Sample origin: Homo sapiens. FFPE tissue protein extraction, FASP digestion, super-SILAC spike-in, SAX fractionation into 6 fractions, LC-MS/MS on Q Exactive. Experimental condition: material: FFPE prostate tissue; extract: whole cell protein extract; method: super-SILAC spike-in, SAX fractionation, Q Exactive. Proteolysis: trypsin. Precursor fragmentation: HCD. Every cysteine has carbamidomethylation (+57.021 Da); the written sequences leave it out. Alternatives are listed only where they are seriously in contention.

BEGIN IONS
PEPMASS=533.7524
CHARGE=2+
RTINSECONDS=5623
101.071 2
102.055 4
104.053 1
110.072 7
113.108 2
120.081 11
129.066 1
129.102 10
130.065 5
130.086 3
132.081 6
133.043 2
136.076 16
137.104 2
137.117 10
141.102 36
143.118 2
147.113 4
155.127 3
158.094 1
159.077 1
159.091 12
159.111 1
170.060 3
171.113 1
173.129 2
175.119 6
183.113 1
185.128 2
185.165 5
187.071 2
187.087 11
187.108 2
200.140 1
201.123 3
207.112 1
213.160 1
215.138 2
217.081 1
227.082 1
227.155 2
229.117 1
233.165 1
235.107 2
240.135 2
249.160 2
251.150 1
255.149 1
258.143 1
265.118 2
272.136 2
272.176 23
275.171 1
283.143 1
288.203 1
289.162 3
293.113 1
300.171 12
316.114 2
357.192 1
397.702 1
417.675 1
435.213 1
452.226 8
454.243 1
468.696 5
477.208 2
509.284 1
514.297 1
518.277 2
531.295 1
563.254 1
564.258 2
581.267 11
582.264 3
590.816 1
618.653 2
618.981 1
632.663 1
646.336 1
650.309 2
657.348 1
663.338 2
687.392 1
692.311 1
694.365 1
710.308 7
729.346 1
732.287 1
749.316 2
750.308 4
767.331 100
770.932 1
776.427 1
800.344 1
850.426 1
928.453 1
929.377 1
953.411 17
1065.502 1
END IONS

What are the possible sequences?
LWGEEYNR, probability 0.99

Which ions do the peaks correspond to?
m/z 175.119: y1+
m/z 289.162: y2+
m/z 452.226: y3+
m/z 581.267: y4+
m/z 710.308: y5+
m/z 767.331: y6+
m/z 953.411: y7+
m/z 477.208: y7++
m/z 300.171: b2+
m/z 357.192: b3+
m/z 158.094: y1-NH3+
m/z 272.136: y2-NH3+
m/z 563.254: y4-H2O+
m/z 749.316: y6-H2O+
m/z 750.308: y6-NH3+
m/z 468.696: y7-NH3++
m/z 272.176: a2+
m/z 159.077: internal-GE-CO
m/z 187.071: internal-GE
m/z 265.118: internal-EY-CO
m/z 293.113: internal-EY
m/z 316.114: internal-GEE
m/z 102.055: imm. E
m/z 136.076: imm. Y
m/z 159.091: imm. W

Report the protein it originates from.
Eukaryotic elongation factor 2 kinase (EEF2K, O00418), residues 193 to 200.